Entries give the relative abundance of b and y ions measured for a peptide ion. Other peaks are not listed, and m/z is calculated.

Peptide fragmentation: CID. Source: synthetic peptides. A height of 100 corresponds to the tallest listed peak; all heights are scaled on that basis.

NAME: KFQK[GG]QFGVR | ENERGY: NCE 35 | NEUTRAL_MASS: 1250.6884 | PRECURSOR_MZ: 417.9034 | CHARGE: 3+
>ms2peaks
175.119=9.0 y1
239.642=6.0 y4^2
274.187=7.0 y2
276.171=14.0 b2
303.672=3.0 y5^2
323.687=23.0 b4^2
331.209=100.0 y3
387.716=37.0 b5^2
404.229=40.0 b3
424.741=12.0 y6^2
461.251=44.0 b6^2
478.277=91.0 y4
488.770=5.0 y7^2
489.761=7.0 b7^2
539.296=8.0 b8^2
562.304=25.0 y8^2
606.336=18.0 y5
646.367=9.0 b4
774.426=3.0 b5
END

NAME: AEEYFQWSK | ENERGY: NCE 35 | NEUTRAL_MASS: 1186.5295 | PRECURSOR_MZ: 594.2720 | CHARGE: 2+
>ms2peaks
201.087=30.0 b2
234.145=10.0 y2
330.130=19.0 b3
348.179=3.0 y5^2
420.224=35.0 y3
493.193=22.0 b4
494.232=11.0 y7^2
548.283=34.0 y4
558.753=5.0 y8^2
640.261=15.0 b5
695.351=58.0 y5
768.320=18.0 b6
858.414=62.0 y6
954.399=15.0 b7
987.457=100.0 y7
1041.431=11.0 b8
END

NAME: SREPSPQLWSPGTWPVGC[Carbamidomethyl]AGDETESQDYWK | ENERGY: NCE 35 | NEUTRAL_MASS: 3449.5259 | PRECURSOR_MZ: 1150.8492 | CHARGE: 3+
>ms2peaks
370.174=2.0 y5^2
373.183=4.0 b3
413.690=3.0 y6^2
448.235=3.0 b8^2
478.211=2.0 y7^2
496.255=11.0 y3
528.735=4.0 y8^2
541.275=4.0 b9^2
557.268=7.0 b5
584.791=3.0 b10^2
593.257=2.0 y9^2
611.282=8.0 y4
633.317=2.0 b11^2
650.770=3.0 y10^2
654.321=2.0 b6
679.281=4.0 y11^2
712.352=13.0 b13^2
714.799=21.0 y12^2
739.341=4.0 y5
782.379=15.0 b7
794.815=10.0 y13^2
805.392=27.0 b14^2
823.325=10.0 y14^2
826.373=21.0 y6
853.918=11.0 b15^2
872.860=5.0 y15^2
895.463=31.0 b8
903.452=33.0 b16^2
921.386=80.0 y16^2
931.963=7.0 b17^2
955.416=14.0 y7
1011.978=12.0 b18^2
1014.426=24.0 y17^2
1047.497=15.0 b19^2
1056.463=24.0 y8
1064.949=17.0 y18^2
1076.007=14.0 b20^2
1081.542=96.0 b9
1093.460=11.0 y19^2
1133.521=46.0 b21^2
1141.987=29.0 y20^2
1168.575=61.0 b10
1185.506=100.0 y9
1198.042=14.0 b22^2
1248.566=5.0 b23^2
1265.627=3.0 b11
1278.542=15.0 y22^2
1300.533=5.0 y10
1313.087=12.0 b24^2
1322.649=7.0 b12
1335.084=8.0 y23^2
1356.603=6.0 b25^2
1357.554=28.0 y11
1399.114=9.0 y24^2
1420.633=7.0 b26^2
1423.696=18.0 b13
1428.591=21.0 y12
1447.640=21.0 y25^2
1478.146=12.0 b27^2
1491.156=2.0 y26^2
1539.682=14.0 y27^2
1559.678=7.0 b28^2
1588.622=11.0 y13
1604.204=8.0 y28^2
1609.776=31.0 b14
1645.643=29.0 y14
1652.717=8.0 b29^2
1682.254=1.0 y29^2
1706.828=2.0 b15
1744.712=6.0 y15
1805.897=4.0 b16
1841.765=54.0 y16
1862.918=1.0 b17
END

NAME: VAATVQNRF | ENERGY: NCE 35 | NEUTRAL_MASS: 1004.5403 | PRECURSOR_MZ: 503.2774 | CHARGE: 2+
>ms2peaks
166.086=4.0 y1
171.113=22.0 b2
242.150=14.0 b3
322.187=5.0 y2
332.182=5.0 y5^2
343.198=22.0 b4
382.706=4.0 y6^2
418.225=56.0 y7^2
420.738=27.0 b8^2
436.230=35.0 y3
442.266=26.0 b5
453.743=6.0 y8^2
564.289=100.0 y4
570.325=9.0 b6
663.357=49.0 y5
684.367=1.0 b7
764.405=43.0 y6
835.442=58.0 y7
840.469=4.0 b8
906.479=6.0 y8
END

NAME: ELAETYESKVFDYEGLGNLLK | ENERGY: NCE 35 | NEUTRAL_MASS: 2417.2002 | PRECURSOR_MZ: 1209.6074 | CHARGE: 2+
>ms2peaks
373.281=1.0 y3
443.214=1.0 b4
487.324=4.0 y4
544.261=14.0 b5
561.295=1.0 y10^2
634.830=2.0 y11^2
657.429=4.0 y6
706.833=2.0 b12^2
707.325=5.0 b6
714.451=30.0 y7
791.927=4.0 y14^2
836.367=6.0 b7
843.493=14.0 y8
856.449=3.0 y15^2
881.396=2.0 b15^2
923.399=5.0 b8
937.980=7.0 y16^2
966.449=2.0 b17^2
988.504=25.0 y17^2
1006.557=100.0 y9
1023.471=3.0 b18^2
1051.494=11.0 b9
1053.026=9.0 y18^2
1080.013=13.0 b19^2
1088.544=17.0 y19^2
1121.584=35.0 y10
1136.555=4.0 b20^2
1145.086=5.0 y20^2
1150.563=37.0 b10
1268.652=76.0 y11
1297.631=12.0 b11
1367.721=58.0 y12
1412.658=50.0 b12
1495.816=17.0 y13
1575.721=6.0 b13
1582.848=40.0 y14
1704.764=11.0 b14
1711.890=18.0 y15
1761.785=2.0 b15
1874.870=12.0 b16
1976.001=3.0 y17
END

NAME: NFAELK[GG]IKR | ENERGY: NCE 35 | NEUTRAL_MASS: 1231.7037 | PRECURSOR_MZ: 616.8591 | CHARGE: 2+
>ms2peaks
175.119=6.0 y1
262.119=23.0 b2
303.214=17.0 y2
333.156=24.0 b3
386.264=10.0 y5^2
416.298=34.0 y3
450.785=11.0 y6^2
462.198=23.0 b4
486.303=100.0 y7^2
529.803=3.0 b8^2
559.838=99.0 y8^2
575.282=12.0 b5
658.436=53.0 y4
771.520=65.0 y5
817.420=20.0 b6
900.562=55.0 y6
930.504=24.0 b7
971.600=83.0 y7
1058.599=12.0 b8
1118.668=1.0 y8
END

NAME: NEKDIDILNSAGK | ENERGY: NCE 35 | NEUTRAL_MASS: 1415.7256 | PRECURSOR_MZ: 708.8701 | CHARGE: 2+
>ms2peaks
244.093=5.0 b2
275.171=3.0 y3
295.169=4.0 y6^2
351.711=5.0 y7^2
358.167=15.0 b6^2
372.188=3.0 b3
409.224=2.0 y8^2
414.709=3.0 b7^2
465.766=1.0 y9^2
471.251=4.0 b8^2
476.246=39.0 y5
487.215=4.0 b4
523.280=2.0 y10^2
587.327=19.0 y11^2
589.330=18.0 y6
600.299=4.0 b5
607.307=3.0 b11^2
635.817=5.0 b12^2
651.849=100.0 y12^2
817.441=2.0 y8
828.410=10.0 b7
930.525=1.0 y9
941.494=23.0 b8
1055.537=1.0 b9
1142.569=2.0 b10
1173.647=4.0 y11
1270.627=8.0 b12
END

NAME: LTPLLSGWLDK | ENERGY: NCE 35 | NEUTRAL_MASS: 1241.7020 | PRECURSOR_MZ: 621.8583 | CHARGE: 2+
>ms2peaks
215.139=3.0 b2
375.224=1.0 y3
514.792=100.0 y9^2
538.360=3.0 b5
705.357=5.0 y6
818.441=3.0 y7
1028.578=16.0 y9
END

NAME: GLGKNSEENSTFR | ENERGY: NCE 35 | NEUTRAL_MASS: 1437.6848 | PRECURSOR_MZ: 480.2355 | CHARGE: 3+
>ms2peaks
171.113=12.0 b2
175.119=1.0 y1
279.156=2.0 b6^2
312.659=6.0 y5^2
322.187=7.0 y2
343.677=10.0 b7^2
377.180=4.0 y6^2
408.198=18.0 b8^2
423.235=15.0 y3
465.220=14.0 b9^2
470.272=11.0 b5
508.736=12.0 b10^2
510.267=17.0 y4
542.239=1.0 y9^2
557.304=1.0 b6
559.260=1.0 b11^2
606.286=9.0 y10^2
624.310=19.0 y5
634.797=100.0 y11^2
686.347=11.0 b7
753.353=7.0 y6
815.389=6.0 b8
END

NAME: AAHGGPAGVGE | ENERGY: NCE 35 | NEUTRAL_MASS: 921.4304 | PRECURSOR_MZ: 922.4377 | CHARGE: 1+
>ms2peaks
337.162=2.0 b4
394.183=4.0 b5
529.262=12.0 y6
562.273=11.0 b7
586.283=16.0 y7
619.295=17.0 b8
643.305=17.0 y8
718.363=100.0 b9
775.385=25.0 b10
780.363=69.0 y9
851.401=2.0 y10
END